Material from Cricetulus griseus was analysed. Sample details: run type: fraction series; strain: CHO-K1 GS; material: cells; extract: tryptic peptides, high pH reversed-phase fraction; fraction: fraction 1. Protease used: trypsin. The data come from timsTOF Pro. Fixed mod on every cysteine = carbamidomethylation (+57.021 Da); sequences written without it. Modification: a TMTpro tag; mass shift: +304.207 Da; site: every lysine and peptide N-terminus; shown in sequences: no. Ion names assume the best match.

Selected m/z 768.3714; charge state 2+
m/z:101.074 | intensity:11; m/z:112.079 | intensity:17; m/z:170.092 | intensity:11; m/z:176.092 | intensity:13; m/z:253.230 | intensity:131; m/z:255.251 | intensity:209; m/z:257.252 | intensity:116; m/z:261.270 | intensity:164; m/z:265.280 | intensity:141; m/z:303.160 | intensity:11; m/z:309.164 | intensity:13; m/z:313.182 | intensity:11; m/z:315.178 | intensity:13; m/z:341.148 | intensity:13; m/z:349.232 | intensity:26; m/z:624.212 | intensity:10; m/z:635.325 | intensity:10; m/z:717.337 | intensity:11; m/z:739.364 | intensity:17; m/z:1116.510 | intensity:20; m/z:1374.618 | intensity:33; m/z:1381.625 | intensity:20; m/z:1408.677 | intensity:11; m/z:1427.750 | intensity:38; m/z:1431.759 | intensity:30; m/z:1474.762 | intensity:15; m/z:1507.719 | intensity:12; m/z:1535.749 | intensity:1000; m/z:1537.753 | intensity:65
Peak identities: 717.337 [y6], 1116.510 [y10], 635.325 [b3], 1535.749 [p]
First choice: DQSPSQMEGPR, 90%
Mods: only the fixed ones | Formula: C56[13C]7H103N17[15N]2O23S | Theoretical neutral mass: 1534.7370 Da | Precursor error: -5.7 ppm | Intensity explained: 47% | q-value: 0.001 | Protein match: Heme oxygenase (Hmox1, G3IAI6) | Protein positions: 228-238 | Taxon: Cricetulus griseus | Neutral mass: 1534.728 Da | Order not shown by the fragments: Q2-S3, P4-S5, Q6-R11